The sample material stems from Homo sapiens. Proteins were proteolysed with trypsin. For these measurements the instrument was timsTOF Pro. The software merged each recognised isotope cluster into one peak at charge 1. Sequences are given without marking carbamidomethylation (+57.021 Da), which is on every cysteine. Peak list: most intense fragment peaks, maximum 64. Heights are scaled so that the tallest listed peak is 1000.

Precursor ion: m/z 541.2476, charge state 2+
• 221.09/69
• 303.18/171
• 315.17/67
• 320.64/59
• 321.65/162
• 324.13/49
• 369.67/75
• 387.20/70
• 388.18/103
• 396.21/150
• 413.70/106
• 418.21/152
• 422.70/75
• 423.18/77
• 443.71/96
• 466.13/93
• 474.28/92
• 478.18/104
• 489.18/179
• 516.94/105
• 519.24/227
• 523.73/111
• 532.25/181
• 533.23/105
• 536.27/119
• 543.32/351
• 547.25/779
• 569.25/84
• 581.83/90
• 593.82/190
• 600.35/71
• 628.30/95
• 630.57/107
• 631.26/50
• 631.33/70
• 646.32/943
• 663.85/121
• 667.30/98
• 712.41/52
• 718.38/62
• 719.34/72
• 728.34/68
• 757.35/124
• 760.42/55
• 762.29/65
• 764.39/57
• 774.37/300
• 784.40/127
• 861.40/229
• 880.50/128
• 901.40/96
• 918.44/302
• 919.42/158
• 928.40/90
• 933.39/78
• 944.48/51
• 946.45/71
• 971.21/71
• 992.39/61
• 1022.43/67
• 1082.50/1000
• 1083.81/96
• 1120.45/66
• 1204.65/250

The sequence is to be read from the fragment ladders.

Taking the precursor at m/z 541.2476 with its charge of 2+, we get a neutral mass of 1080.481 Da.

Reading the y ions from the C-terminus, with water plus a proton (19.018) as the start:
y2 303.18: +284.16 = tentatively Q + R, order unknown
y3 418.21: +115.03 = D
y4 547.25: +129.04 = E
y5 646.32: +99.07 = V
y6 774.37: +128.05 = Q
y7 861.40: +87.03 = S
y8 918.44: +57.04 = G
Subtract the last y ion from the whole peptide (MH+): 163.05 = Y

Putting the steps together: YGSQVED[284.16]. This is not a full sequence.

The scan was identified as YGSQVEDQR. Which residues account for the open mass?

284.16 = QR (calculated 284.160)
Its calculated mass is 1080.484 Da, and the precursor gives 1080.481.

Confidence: 0.99
Fragment ions:
- 303.18: y2
- 418.21: y3
- 547.25: y4
- 646.32: y5
- 774.37: y6
- 861.40: y7
- 918.44: y8
- 221.09: b2
- 628.30: y5-H2O
- 757.35: y6-NH3
- 422.70: y7-NH3^2+
- 901.40: y8-NH3
- 762.29: b7-NH3
- 532.25: precursor-H2O^2+
- 315.17: int. SQV